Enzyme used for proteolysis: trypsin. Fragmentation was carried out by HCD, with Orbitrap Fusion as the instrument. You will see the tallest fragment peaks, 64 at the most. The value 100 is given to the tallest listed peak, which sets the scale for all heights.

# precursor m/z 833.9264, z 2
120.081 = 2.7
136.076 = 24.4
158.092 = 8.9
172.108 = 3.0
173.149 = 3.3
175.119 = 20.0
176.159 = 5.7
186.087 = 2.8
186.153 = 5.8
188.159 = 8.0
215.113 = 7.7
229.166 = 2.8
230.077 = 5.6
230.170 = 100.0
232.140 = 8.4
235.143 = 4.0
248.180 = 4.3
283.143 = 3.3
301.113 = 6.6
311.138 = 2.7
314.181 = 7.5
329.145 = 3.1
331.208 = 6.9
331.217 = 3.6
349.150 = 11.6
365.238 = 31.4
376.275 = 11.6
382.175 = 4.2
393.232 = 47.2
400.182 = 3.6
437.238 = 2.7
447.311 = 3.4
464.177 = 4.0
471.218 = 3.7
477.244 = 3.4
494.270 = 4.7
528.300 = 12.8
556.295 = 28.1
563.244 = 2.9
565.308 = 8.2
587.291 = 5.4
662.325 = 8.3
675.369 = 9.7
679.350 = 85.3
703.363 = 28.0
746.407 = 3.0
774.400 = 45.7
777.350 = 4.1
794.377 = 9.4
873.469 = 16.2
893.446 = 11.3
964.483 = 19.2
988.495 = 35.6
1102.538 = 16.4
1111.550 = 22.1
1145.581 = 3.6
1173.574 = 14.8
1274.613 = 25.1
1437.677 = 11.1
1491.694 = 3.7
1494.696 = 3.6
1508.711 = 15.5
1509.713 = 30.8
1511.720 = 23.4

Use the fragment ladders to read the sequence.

Since the precursor at m/z 833.9264 has charge 2+, its neutral mass is 1665.838 Da.

We read the y series from the C-terminus, starting from water plus a proton (19.018):
y1 175.119: +156.101 = R
y2 232.140: +57.021 = G
y3 331.208: +99.068 = V
y4 494.270: +163.062 = Y
y5 565.308: +71.038 = A
y6 679.350: +114.042 = N
y7 794.377: +115.027 = D
y8 893.446: +99.069 = V
y9 964.483: +71.037 = A
y10 1111.550: +147.067 = F
y11 1274.613: +163.063 = Y
From the last y ion to the whole peptide (MH+): 392.23 = Y with the terminal +229.16

b series from the N-terminal end, starting value H+ (1.007):
b1 393.232: +392.225 = Y with the terminal +229.16
b2 556.295: +163.063 = Y
b3 703.363: +147.068 = F
b4 774.400: +71.037 = A
b5 873.469: +99.069 = V
b6 988.495: +115.026 = D
b7 1102.538: +114.043 = N
b8 1173.574: +71.036 = A

The peptide matched here is [TMT6plex]-YYFAVDNAYVGR; its mass is calculated as 1665.835 Da.

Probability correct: 0.99
Peak labels: imm F = 120.081; imm Y = 136.076; y1-NH3 = 158.092; y1 = 175.119; internal NA = 186.087; y2-NH3 = 215.113; internal DN = 230.077; cleaved tag = 230.170; y2 = 232.140; internal YF-CO = 283.143; internal DNA = 301.113; internal YF = 311.138; y3-NH3 = 314.181; internal VDN = 329.145; y3 = 331.208; internal NAY = 349.150; a1 = 365.238; internal YFA = 382.175; b1 = 393.232; internal AVDN = 400.182; internal DNAY = 464.177; y4-NH3 = 477.244; y4 = 494.270; a2 = 528.300; b2 = 556.295; y5 = 565.308; y6-NH3 = 662.325; a3 = 675.369; y6 = 679.350; b3 = 703.363; a4 = 746.407; b4 = 774.400; y7-NH3 = 777.350; y7 = 794.377; b5 = 873.469; y8 = 893.446; y9 = 964.483; b6 = 988.495; b7 = 1102.538; y10 = 1111.550; a8 = 1145.581; b8 = 1173.574; y11 = 1274.613